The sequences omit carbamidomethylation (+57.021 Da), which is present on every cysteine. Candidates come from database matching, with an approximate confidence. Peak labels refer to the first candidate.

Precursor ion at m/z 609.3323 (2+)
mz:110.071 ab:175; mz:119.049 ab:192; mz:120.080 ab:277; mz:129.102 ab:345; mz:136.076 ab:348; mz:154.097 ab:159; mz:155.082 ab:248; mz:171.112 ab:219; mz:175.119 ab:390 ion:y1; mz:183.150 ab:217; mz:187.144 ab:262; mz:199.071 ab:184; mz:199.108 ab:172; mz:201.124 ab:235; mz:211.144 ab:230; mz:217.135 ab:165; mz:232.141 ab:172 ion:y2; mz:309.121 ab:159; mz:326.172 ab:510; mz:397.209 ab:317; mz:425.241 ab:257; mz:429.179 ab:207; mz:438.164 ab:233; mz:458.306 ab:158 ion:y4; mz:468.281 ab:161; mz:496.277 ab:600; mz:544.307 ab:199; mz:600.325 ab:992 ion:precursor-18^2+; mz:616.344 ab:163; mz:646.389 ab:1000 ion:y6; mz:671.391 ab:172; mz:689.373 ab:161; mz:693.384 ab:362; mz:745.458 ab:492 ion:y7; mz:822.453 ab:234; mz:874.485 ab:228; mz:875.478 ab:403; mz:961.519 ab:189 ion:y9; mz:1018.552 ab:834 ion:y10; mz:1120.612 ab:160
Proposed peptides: {"QAGSEVSTLLGR": 0.90}
Theoretical neutral mass: 1216.6412 Da
Error: +7.3 ppm
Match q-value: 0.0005
Protein match: ATP synthase subunit beta (atpD, P9WPU5)
Location: 272-283
Taxon: Mycobacterium tuberculosis
Measured neutral mass: 1216.650 Da
Order not fixed by the main ion series: Q1-A2, S4-E5, S7-T8

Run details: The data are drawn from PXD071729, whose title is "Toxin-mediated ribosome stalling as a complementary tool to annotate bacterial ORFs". The sample was obtained from Mycobacterium tuberculosis H37Rv. Enzyme used for proteolysis: trypsin. Mass spectrometer: Orbitrap Eclipse.